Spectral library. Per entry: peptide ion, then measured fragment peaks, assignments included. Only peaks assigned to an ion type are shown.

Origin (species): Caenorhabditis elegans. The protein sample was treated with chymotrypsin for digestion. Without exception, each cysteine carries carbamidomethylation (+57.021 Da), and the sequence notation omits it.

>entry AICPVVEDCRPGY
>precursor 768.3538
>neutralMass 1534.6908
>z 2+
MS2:
- 133.043: 57 Imm-C(cam)
- 136.076: 4 Imm-Y
- 157.134: 22 a2
- 169.134: 19 internal PV-CO
- 185.128: 13 b2
- 197.129: 15 internal PV
- 258.091: 6 internal CP
- 296.197: 5 internal PVV
- 336.155: 11 y3
- 345.160: 16 b3
- 357.159: 33 internal CPV
- 425.239: 4 internal PVVE
- 652.289: 65 y5
- 878.351: 4 y7-H2O
- 896.358: 41 y7
- 995.426: 54 y8
- 1094.496: 15 y9
- 1191.548: 100 y10
- 1333.562: 5 y11-H2O
- 1351.583: 10 y11
Confidence: firm

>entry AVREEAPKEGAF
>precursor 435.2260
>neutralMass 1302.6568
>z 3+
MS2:
- 120.081: 95 Imm-F
- 143.118: 16 a2
- 166.087: 68 y1
- 171.113: 7 b2
- 187.072: 6 internal EG
- 226.156: 36 internal PK
- 237.124: 5 y2
- 258.109: 5 internal EGA
- 327.215: 11 b3
- 355.199: 10 internal PKE
- 386.205: 8 internal KEGA
- 483.258: 21 internal PKEGA
- 486.232: 9 internal REEA
- 514.265: 9 internal VREE
- 551.284: 12 y5
- 557.306: 49 a5
- 585.301: 100 b5
- 628.343: 37 a6
- 648.338: 36 y6
- 656.338: 65 b6
- 992.520: 16 b9-H2O
- 1010.532: 5 b9
- 1067.553: 10 b10
Confidence: firm